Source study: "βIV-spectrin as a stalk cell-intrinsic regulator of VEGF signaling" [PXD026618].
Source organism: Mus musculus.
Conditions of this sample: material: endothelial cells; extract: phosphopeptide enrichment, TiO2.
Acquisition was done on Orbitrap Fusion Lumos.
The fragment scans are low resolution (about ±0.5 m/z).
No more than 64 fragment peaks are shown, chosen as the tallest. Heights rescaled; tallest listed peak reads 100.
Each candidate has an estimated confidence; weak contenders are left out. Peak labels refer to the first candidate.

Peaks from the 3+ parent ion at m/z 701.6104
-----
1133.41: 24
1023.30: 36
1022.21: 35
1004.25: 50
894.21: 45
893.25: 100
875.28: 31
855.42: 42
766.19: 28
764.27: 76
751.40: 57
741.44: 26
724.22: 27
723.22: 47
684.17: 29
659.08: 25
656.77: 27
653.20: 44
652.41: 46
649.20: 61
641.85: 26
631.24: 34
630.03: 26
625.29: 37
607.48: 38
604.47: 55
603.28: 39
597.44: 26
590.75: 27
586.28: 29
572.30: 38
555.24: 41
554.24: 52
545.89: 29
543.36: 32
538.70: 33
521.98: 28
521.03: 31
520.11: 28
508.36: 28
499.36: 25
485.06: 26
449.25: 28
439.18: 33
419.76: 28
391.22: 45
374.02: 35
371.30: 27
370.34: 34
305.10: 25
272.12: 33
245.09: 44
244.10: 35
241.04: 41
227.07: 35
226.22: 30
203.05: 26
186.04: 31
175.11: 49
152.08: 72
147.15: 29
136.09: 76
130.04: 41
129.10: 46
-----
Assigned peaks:
mz,ion
175.11,y1
186.04,a2
370.34,b3
391.22,y3
419.76,b7^2+
439.18,b4-H3PO4
520.11,y4 or b4-NH3
554.24,b5-H3PO4
649.20,y5
652.41,b5
751.40,b6
764.27,y6
893.25,y7
894.21,y7 13C
1022.21,y8
1133.41,y9-NH3
Call: NVRS[+79.9663]DVSDQEEDEESER
Reliability: 80%
Next best: NVRSDVS[+79.9663]DQEEDEESER, probability 20%
Too few site-determining ions to place the modification firmly.
Source protein: Pericentriolar material 1 protein (Pcm1, Q9R0L6) | Organism: Mus musculus